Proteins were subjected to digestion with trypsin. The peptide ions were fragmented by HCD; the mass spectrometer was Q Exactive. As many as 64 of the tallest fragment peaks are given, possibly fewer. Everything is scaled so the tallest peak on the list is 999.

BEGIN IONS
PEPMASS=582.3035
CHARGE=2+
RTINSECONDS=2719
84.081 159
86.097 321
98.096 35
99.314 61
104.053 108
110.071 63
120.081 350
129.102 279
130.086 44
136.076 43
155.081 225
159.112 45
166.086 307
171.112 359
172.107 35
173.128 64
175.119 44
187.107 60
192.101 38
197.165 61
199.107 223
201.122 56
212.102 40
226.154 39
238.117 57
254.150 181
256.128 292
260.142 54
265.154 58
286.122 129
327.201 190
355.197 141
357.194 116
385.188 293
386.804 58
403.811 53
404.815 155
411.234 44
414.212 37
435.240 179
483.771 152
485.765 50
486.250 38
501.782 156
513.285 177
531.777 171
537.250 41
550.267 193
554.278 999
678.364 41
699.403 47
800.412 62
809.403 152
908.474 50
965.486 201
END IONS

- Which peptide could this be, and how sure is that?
  TPGVMKPGMVF
Match confidence: secure

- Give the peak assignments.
  * 166.086 = y1
* 265.154 = y2
* 550.267 = y5
* 678.364 = y6
* 809.403 = y7
* 908.474 = y8
* 965.486 = y9
* 531.777 = y10 2+
* 199.107 = b2
* 256.128 = b3
* 355.197 = b4
* 238.117 = b3-H2O
* 171.112 = a2
* 327.201 = a4
* 254.150 = internal-PGV
* 286.122 = internal-PGM
* 357.194 = internal-MKP
* 385.188 = internal-PGVM
* 513.285 = internal-PGVMK
* 84.081 = immonium K-NH3
* 104.053 = immonium M
* 120.081 = immonium F